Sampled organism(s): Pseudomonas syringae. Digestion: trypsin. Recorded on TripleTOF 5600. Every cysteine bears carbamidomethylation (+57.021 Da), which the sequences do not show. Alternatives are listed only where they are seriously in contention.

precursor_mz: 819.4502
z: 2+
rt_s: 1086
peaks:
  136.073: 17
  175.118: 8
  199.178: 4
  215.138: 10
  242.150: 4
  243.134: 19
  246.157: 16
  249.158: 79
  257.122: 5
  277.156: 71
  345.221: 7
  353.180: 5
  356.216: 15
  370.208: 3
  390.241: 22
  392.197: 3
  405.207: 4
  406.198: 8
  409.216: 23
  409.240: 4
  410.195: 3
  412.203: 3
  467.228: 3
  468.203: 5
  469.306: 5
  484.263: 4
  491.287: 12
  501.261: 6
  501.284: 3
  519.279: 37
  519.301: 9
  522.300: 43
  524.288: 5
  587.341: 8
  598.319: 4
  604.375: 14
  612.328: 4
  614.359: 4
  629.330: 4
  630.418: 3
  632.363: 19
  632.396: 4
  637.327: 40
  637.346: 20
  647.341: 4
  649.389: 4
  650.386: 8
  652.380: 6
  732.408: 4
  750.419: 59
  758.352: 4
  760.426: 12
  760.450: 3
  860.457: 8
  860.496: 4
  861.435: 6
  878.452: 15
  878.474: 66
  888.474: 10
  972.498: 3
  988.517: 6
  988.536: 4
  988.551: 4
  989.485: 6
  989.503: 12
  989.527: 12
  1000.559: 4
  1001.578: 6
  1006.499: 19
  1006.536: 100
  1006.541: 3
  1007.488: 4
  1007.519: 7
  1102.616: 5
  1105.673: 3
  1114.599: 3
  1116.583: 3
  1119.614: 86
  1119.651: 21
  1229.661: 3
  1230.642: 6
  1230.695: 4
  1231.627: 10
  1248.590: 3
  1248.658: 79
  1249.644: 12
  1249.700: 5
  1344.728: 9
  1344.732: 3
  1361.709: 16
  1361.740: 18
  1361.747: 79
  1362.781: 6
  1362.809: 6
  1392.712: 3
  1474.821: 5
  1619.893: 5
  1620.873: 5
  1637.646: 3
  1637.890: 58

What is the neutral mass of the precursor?
1636.886 Da; that is (m/z − 1.00728) times 2.

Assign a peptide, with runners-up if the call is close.
YILELQQLDLYAR, very strong

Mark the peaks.
136.073	Imm-Y
175.118	y1
215.138	int(LE-CO)
242.150	int(LQ)
243.134	int(LE)
246.157	y2
249.158	a2
257.122	int(QQ)
277.156	b2
356.216	int(ILE)
370.208	int(LQQ)
390.241	b3
392.197	y3-NH3
409.216	y3
491.287	a4
519.279	b4
522.300	y4
614.359	b5-H2O
632.363	b5
637.327	y5
732.408	y6-H2O
750.419	y6
760.426	b6
860.457	y7-H2O
861.435	y7-NH3
878.474	y7
888.474	b7
988.517	y8-H2O
989.503	y8-NH3
1001.578	b8
1006.536	y8
1116.583	b9
1119.614	y9
1229.661	b10
1230.642	y10-H2O
1231.627	y10-NH3
1248.658	y10
1344.728	y11-NH3
1361.740	y11
1474.821	y12
1637.890	p

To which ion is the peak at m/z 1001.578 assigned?
You are looking at b8 at m/z 1001.578, which corresponds to the first 8 residues (YILELQQL), charge 1+.